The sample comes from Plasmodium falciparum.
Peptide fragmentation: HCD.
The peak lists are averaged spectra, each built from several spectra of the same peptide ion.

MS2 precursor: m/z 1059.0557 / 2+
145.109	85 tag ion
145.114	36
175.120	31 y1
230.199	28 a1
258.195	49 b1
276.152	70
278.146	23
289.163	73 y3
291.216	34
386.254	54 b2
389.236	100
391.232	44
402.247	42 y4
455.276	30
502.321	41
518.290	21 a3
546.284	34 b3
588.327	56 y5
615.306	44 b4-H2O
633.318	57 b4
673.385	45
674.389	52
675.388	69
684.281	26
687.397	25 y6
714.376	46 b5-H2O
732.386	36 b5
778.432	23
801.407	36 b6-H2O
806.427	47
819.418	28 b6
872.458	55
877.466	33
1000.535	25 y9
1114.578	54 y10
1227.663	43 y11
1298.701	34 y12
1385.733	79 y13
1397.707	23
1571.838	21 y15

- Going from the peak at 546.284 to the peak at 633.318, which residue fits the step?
  The step is 87.034; serine (S) has residue mass 87.032 and matches it.

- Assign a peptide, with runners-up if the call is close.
  (itraq4)-IQC(cam)SVSALNQGQVWIGGR
Estimated confidence: 99%
Other candidates: none